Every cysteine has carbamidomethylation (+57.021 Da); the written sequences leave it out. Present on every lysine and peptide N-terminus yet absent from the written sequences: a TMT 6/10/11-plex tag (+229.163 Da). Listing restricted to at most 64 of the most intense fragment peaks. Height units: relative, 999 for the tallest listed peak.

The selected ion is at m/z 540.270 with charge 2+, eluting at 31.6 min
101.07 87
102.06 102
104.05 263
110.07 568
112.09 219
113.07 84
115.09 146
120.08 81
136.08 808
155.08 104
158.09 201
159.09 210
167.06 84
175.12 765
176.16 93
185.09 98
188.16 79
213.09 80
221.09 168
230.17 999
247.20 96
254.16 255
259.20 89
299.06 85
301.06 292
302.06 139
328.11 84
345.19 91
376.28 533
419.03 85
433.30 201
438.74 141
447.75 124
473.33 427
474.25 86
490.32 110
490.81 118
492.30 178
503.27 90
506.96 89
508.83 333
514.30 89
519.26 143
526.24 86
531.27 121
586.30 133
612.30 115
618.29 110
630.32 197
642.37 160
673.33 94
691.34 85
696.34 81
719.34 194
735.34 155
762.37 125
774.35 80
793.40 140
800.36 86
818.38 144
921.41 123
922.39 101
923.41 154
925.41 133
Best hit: DSEGTWR
ID confidence: 0.98
Next best: nothing close
Modifications: only the fixed ones
Formula: C43[13C]4H71N12[15N]O16
Calculated monoisotopic mass: 1078.5246 Da
Intensity explained: 29%
Bonds covered: 5 of 6
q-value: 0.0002
Source protein: Eukaryotic translation initiation factor 3 subunit A (Eif3a, P23116)
Precursor neutral mass: 1078.525 Da
Order taken from the database: S2-E3
Interpreted peaks:
101.07 87 ?
102.06 102 imm. E
104.05 263 ?
110.07 568 ?
112.09 219 imm. R-17
113.07 84 ?
115.09 146 ?
120.08 81 ?
136.08 808 ?
155.08 104 ?
158.09 201 y1-17
159.09 210 imm. W
167.06 84 ?
175.12 765 y1
176.16 93 ?
185.09 98 ?
188.16 79 ?
213.09 80 ?
221.09 168 ?
230.17 999 tag ion
247.20 96 ?
254.16 255 ?
259.20 89 ?
299.06 85 ?
301.06 292 ?
302.06 139 ?
328.11 84 ?
345.19 91 b1
376.28 533 ?
419.03 85 ?
433.30 201 ?
438.74 141 ?
447.75 124 ?
473.33 427 ?
474.25 86 ?
490.32 110 ?
490.81 118 ?
492.30 178 ?
503.27 90 ?
506.96 89 ?
508.83 333 ?
514.30 89 ?
519.26 143 y4
526.24 86 ?
531.27 121 parent-18(2+)
586.30 133 ?
612.30 115 ?
618.29 110 b4
630.32 197 ?
642.37 160 ?
673.33 94 ?
691.34 85 a5
696.34 81 ?
719.34 194 b5
735.34 155 y6
762.37 125 ?
774.35 80 ?
793.40 140 ?
800.36 86 ?
818.38 144 ?
921.41 123 ?
922.39 101 ?
923.41 154 ?
925.41 133 ?

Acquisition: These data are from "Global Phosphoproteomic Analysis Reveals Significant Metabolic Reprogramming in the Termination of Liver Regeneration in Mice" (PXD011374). The sample under study is from Mus musculus. The study maps protein phosphorylation in mouse liver at day 5 after partial hepatectomy, the termination phase of liver regeneration. It compares this with control liver. Samples were TMT-labelled and pooled, fractionated by high-pH reverse-phase chromatography, and phosphopeptides were enriched before LC-MS/MS. Experimental condition: material: liver; extract: phosphopeptides (IMAC enrichment). Proteins were cut into peptides with trypsin. Instrument and fragmentation method: Q Exactive Plus, HCD.